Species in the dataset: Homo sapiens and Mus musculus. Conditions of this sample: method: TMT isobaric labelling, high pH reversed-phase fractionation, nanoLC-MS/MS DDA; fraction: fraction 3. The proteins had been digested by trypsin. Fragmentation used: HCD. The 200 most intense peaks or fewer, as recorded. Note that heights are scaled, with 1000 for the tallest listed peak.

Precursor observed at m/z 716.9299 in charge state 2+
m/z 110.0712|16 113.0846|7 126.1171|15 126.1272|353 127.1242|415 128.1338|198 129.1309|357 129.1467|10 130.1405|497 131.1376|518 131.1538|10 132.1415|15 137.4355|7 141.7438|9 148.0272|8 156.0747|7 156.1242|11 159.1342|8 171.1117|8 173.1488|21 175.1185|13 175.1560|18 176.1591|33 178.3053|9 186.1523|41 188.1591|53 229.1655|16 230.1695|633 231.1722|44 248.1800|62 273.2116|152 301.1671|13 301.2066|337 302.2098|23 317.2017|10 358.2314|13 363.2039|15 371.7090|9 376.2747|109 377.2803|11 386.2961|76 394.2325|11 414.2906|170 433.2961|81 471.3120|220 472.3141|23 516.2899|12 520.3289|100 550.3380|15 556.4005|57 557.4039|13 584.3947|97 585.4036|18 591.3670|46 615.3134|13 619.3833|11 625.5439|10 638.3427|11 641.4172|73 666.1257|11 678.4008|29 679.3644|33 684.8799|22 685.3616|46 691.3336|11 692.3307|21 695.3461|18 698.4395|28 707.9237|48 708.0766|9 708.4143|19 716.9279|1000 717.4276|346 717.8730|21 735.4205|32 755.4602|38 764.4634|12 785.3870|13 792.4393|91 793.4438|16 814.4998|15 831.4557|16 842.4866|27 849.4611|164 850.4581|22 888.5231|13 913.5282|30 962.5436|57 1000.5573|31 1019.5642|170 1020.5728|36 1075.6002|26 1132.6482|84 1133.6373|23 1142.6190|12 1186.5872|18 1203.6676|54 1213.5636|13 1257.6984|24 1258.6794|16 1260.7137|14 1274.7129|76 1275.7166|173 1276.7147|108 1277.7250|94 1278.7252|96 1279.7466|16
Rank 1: (tmt)-AIGLGGGSASGK(tmt) (prob. 0.99)
Mods: a TMT 6/10/11-plex tag on the N-terminus and a TMT 6/10/11-plex tag on K12 | Precursor mass error: +0.1 ppm | Share of listed intensity explained: 82% | Bonds covered: 11 of 11 | Measured neutral mass: 1431.845 Da | Peptide ends: one end was not made by the enzyme | Residues the ladder does not order: none
Annotated peaks: reporter ion = 126.1171, reporter ion = 126.1272, reporter ion = 127.1242, reporter ion = 128.1338, reporter ion = 129.1309, reporter ion = 130.1405, reporter ion = 131.1376, reporter ion iso1 = 132.1415, int. IG = 171.1117, cleaved tag = 230.1695, cleaved tag iso1 = 231.1722, a1 = 273.2116, b1 = 301.2066, b1 iso1 = 302.2098, y1 = 376.2747, y1 iso1 = 377.2803, a2 = 386.2961, b2 = 414.2906, y2 = 433.2961, b3 = 471.3120, b3 iso1 = 472.3141, y3 = 520.3289, a4 = 556.4005, a4 iso1 = 557.4039, b4 = 584.3947, b4 iso1 = 585.4036, y4 = 591.3670, b5 = 641.4172, y5 = 678.4008, b6 = 698.4395, p-H2O++ = 707.9237, p-NH3++ = 708.4143, p++ = 716.9279, p++ iso1 = 717.4276, y6 = 735.4205, b7 = 755.4602, y7 = 792.4393, y7 iso1 = 793.4438, a8 = 814.4998, y8-H2O = 831.4557, b8 = 842.4866, y8 = 849.4611, y8 iso1 = 850.4581, b9 = 913.5282, y9 = 962.5436, b10 = 1000.5573, y10 = 1019.5642, y10 iso1 = 1020.5728, y11 = 1132.6482